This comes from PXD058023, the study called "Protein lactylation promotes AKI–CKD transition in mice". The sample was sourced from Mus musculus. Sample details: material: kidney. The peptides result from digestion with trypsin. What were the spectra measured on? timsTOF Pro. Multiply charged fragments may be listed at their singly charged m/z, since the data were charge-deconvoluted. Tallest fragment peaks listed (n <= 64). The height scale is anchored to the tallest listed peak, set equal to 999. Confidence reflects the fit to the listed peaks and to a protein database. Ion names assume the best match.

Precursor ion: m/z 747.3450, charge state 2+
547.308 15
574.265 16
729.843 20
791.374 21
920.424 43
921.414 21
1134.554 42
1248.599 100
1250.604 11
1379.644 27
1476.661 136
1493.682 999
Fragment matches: 547.308 y5 | 791.374 y7 +DE | 920.424 y8 +E | 1134.554 y9 +K[+86.0368] | 1248.599 y10 +N | 1379.644 y11 +M | 574.265 b4 | 1493.682 p
Leading candidate: NMNK[+86.0368]EDEGEITK, probable, 90%
PTMs: hydroxyisobutyrylation on K4
Molecular formula: C60H100N16O26S
Theoretical neutral mass: 1492.6715 Da
Matched intensity: 87%
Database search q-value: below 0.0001
Taxon: Mus musculus
Neutral mass: 1492.675 Da
Order taken from the database: D6-E7, G8-K12